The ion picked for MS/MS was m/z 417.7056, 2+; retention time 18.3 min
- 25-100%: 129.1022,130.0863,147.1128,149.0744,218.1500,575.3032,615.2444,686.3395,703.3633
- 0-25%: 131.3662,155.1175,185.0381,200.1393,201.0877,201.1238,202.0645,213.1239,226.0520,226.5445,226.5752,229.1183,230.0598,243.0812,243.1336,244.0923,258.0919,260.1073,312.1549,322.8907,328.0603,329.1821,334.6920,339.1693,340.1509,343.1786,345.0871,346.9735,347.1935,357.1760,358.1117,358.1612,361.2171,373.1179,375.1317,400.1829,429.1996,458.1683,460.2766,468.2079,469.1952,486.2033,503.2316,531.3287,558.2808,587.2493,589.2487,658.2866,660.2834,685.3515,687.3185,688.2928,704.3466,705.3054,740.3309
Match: MQDEIAK (0.90); MQDIEAK (0.05)
The order of two neighbouring residues is in doubt.
Mods: none
Elemental formula: C34H59N9O13S
Theoretical neutral mass: 833.3953 Da
Precursor mass error: +1.6 ppm
Bonds covered: 5 of 6
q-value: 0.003
Protein: Periplasmic chaperone for outer membrane proteins Skp (SAMN02745226_00799, A0A1M7SDX5)
Location: 54-60
Species: Fervidobacterium gondwanense
Measured neutral mass: 833.397 Da
Specificity: one end was not made by the enzyme
Peak assignments under the best match:
y1-H2O	129.10
y1-NH3	130.09
y1	147.11
y2-H2O	200.14
y2-NH3	201.12
y2	218.15
b2-NH3	243.08
int(EI)	243.13
int(QD)	244.09
b2	260.11
int(DEI-H2O)	340.15
y6-H2O++	343.18
int(DEI)	358.16
b3	375.13
int(DEIA)	429.20
y4	460.28
y5-NH3	558.28
y5	575.30
y6-H2O	685.35
y6-NH3	686.34
b6	688.29
y6	703.36

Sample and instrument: Taxon: Fervidobacterium gondwanense DSM 13020. Experimental condition: strain: DSM 13020; genome: CP126501. Digestion: trypsin. The instrument used was Orbitrap Exploris 480.